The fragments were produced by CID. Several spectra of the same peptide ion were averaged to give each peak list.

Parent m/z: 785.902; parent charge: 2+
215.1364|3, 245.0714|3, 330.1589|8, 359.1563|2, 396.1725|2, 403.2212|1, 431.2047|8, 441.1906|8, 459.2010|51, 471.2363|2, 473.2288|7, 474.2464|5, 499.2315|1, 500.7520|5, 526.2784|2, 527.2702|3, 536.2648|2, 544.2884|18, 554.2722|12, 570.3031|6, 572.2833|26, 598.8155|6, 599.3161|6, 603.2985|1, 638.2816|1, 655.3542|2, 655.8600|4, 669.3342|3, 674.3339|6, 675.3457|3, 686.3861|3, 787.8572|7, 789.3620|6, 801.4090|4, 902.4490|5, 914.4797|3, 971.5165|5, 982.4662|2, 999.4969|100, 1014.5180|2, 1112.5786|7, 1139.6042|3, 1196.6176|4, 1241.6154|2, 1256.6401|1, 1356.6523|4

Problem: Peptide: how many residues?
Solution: 14 amino acid residues.

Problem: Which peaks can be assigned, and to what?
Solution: 403.2212 is y3 +VER, 603.2985 is y5 +EA, 674.3339 is y6 +A, 789.3620 is y7 +D, 902.4490 is y8 +L, 999.4969 is y9 +P, 1112.5786 is y10 +I, 1241.6154 is y11 +E, 1356.6523 is y12 +D, 215.1364 is b2 +TL, 330.1589 is b3 +D, 459.2010 is b4 +E, 572.2833 is b5 +I, 669.3342 is b6 +P, 982.4662 is y9-NH3, 441.1906 is b4-H2O, 554.2722 is b5-H2O, 431.2047 is a4, 544.2884 is a5, 245.0714 is DE internal, 471.2363 is LDEI internal, 675.3457 is y6 M+1

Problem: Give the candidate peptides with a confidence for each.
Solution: TLDEIPLDAEAVER
Est. probability: 99%

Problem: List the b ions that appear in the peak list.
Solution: b2, b3, b4, b5 and b6.